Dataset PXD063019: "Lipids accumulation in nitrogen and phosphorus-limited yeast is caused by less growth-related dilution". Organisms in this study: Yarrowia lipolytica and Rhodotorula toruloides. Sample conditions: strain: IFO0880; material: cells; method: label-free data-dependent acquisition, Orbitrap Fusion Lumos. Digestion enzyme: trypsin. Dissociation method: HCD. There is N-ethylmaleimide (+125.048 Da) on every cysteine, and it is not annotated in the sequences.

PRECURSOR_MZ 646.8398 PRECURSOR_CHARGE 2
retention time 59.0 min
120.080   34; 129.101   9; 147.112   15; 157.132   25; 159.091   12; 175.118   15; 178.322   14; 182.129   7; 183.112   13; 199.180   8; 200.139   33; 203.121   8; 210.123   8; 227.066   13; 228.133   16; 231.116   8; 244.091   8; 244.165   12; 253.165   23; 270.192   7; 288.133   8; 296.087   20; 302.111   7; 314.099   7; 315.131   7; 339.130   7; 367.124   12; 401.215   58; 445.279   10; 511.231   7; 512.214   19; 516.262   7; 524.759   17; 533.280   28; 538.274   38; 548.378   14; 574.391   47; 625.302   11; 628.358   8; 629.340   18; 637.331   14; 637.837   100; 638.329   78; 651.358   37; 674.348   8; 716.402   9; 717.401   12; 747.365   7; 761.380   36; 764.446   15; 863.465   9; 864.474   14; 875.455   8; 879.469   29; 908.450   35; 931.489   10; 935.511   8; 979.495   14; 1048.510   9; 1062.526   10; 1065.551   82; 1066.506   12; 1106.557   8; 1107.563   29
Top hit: QVWDIIHPER
Reliability: very strong, 99%
Could also be: -
Error: -1.8 ppm; Share of listed intensity explained: 50%; Backbone bonds with an ion: 7 of 9; Order taken from the database: Q1-V2, P8-E9
What each peak is: {"immonium W": 159.09, "y1": 175.12, "a2": 200.14, "b2-H2O": 210.12, "b2": 228.13, "y3": 401.22, "b4-H2O": 511.23, "b4-NH3": 512.21, "y8-NH3²⁺": 524.76, "y8²⁺": 533.28, "y4": 538.27, "b5-NH3": 625.30, "precursor-H2O²⁺": 637.84, "precursor-NH3²⁺": 638.33, "y5": 651.36, "y6": 764.45, "y7": 879.47, "y8-NH3": 1048.51, "y8": 1065.55}